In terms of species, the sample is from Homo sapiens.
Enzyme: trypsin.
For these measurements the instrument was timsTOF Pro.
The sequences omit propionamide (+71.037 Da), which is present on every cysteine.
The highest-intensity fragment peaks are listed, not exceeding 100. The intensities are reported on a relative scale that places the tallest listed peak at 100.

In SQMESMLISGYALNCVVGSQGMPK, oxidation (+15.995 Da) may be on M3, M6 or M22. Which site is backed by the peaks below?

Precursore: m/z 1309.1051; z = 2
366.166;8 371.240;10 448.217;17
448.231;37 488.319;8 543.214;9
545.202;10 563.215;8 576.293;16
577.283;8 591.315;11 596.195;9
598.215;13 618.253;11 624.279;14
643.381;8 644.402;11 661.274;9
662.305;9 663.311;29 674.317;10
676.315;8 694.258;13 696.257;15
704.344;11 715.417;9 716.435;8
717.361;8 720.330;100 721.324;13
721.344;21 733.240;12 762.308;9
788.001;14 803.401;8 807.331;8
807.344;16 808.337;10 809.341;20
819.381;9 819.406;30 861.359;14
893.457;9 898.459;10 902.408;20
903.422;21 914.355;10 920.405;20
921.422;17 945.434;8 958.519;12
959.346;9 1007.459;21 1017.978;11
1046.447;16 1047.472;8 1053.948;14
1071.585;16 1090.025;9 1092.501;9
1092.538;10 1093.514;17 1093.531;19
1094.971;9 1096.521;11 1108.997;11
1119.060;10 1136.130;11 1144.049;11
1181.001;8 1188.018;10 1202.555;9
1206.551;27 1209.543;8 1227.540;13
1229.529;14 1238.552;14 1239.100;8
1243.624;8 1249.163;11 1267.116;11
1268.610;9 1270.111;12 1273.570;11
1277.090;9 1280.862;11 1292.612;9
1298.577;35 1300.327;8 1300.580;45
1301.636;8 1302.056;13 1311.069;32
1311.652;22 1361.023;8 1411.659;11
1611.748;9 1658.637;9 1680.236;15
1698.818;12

Site assignment: M22 (SQMESMLISGYALNCVVGSQGM[Oxidation]PK). Agreement with y7 at 720.330, y8 at 819.406 and b12 at 1298.577 is found for M22 but not for M6. The ion evidence from y7 at 720.330, y8 at 819.406 and b12 at 1298.577 matches a modified M22 and not a modification on M3.

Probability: 99%
Fragment annotation: 448.22 = y4, 545.20 = b5-H2O, 563.22 = b5, 663.31 = y6, 694.26 = b6, 720.33 = y7, 807.34 = b7, 819.41 = y8, 902.41 = b8-H2O, 920.41 = b8, 1007.46 = b9, 1046.45 = b10-H2O, 1092.50 = y10, 1206.55 = y11, 1209.54 = b11-H2O, 1227.54 = b11, 1298.58 = b12, 1300.58 = prec-NH3++, 1301.64 = y12-H2O, 1411.66 = b13